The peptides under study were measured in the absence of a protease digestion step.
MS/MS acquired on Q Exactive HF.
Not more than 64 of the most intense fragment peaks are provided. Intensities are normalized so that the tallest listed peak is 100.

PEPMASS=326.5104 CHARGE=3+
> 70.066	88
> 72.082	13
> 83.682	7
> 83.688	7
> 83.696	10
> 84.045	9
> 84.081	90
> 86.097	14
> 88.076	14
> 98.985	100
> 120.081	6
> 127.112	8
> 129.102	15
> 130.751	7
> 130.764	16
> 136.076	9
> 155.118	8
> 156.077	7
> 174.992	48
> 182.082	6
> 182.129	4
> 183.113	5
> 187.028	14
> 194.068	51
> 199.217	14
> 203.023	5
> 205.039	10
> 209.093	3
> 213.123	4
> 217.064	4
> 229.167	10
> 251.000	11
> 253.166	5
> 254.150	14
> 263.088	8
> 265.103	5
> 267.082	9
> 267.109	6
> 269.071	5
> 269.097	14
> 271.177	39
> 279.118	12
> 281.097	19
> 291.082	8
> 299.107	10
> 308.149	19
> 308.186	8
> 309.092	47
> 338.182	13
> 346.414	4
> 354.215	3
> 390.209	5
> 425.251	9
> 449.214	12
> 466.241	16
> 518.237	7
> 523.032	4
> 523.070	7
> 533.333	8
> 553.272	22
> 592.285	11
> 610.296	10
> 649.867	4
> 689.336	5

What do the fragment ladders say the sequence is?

The precursor's neutral mass is 976.509 Da, given m/z 326.5104 and charge 3+.

y ions in order from the C-terminus, measured from water plus a proton (19.018):
y1 182.082: +163.064 = Y
y2 338.182: +156.100 = R
y3 466.241: +128.059 = Q
y4 553.272: +87.031 = S
y5 610.296: +57.024 = G
Subtract the last y ion from the whole peptide (MH+): 367.22 = a gap of unknown composition

b series, reading in from the N-terminus, initial value a proton (1.007):
b(n) 271.177: +270.170 = a gap of unknown composition
b(n) 425.251: +154.074 = maybe G + P; order not shown

From b 271.177, y 610.296 and the neutral mass: 97.05 = P

Together the steps give [270.170 Da]PGSQRY, with each open stretch written as its mass.

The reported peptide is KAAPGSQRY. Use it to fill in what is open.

270.170 Da is KAA, whose residues add up to 270.169.
Total: 976.509 Da calculated, 976.509 Da from the precursor.

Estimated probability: 99%
Ions assigned:
  70.066 Imm-P
  84.045 Imm-Q-NH3
  84.081 Imm-K-NH3
  136.076 Imm-Y
  182.082 y1+
  182.129 b2-H2O+
  183.113 b2-NH3+
  253.166 b3-H2O+
  254.150 b3-NH3+
  271.177 b3+
  338.182 y2+
  390.209 b8-NH3++
  425.251 b5+
  449.214 y3-NH3+
  466.241 y3+
  553.272 y4+
  592.285 y5-H2O+
  610.296 y5+
  689.336 y6-H2O+